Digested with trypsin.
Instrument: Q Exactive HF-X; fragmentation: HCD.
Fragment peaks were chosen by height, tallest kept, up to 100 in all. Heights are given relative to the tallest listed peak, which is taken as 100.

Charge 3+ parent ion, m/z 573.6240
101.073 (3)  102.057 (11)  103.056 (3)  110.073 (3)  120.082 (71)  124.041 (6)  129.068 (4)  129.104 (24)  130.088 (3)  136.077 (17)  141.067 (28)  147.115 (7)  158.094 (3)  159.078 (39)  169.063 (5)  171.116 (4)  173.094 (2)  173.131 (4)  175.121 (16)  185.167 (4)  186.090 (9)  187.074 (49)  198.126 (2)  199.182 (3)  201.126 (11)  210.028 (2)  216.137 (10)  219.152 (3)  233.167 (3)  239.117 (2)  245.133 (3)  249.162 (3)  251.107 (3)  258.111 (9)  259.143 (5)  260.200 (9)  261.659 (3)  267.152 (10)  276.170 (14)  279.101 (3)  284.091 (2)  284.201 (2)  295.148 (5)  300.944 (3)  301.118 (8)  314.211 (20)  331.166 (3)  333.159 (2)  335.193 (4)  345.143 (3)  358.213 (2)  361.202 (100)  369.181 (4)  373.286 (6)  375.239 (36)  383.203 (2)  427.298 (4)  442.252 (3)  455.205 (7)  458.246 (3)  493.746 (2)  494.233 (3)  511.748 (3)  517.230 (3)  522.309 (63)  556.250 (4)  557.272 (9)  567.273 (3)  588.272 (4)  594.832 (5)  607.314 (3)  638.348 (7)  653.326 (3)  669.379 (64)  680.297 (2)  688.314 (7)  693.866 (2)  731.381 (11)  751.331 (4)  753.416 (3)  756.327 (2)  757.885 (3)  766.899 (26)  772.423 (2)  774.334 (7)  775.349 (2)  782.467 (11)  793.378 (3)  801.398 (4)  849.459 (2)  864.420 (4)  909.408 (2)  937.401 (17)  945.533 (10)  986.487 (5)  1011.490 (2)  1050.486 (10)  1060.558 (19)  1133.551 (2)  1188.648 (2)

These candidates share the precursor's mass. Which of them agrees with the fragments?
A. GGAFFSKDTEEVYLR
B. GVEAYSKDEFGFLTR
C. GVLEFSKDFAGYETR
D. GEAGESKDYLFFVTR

(D)
Matched b and y ions stand at 3 for A, 2 for B, 2 for C and 20 for D.

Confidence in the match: firm
Fragment ions: 101.073: int(AG-CO), 102.057: Imm-E, 120.082: Imm-F, 129.068: int(AG), 136.077: Imm-Y, 158.094: y1-NH3, 159.078: a2, 169.063: b2-H2O, 173.131: int(VT-CO), 175.121: y1, 187.074: b2, 198.126: int(SK-H2O), 201.126: int(VT), 216.137: int(SK), 251.107: int(DY-CO), 258.111: b3, 259.143: y2-NH3, 261.659: y4++, 267.152: int(FF-CO), 276.170: y2, 279.101: int(DY), 295.148: int(FF), 331.166: int(SKD), 335.193: y5++, 345.143: int(AGES), 358.213: y3-NH3, 375.239: y3, 494.233: int(SKDY), 517.230: b10-NH3++, 522.309: y4, 594.832: y9++, 638.348: y10++, 669.379: y5, 693.866: y11-H2O++, 731.381: y12++, 756.327: b8-H2O, 766.899: y13++, 774.334: b8, 782.467: y6, 909.408: a9, 937.401: b9, 945.533: y7, 1050.486: b10, 1060.558: y8, 1188.648: y9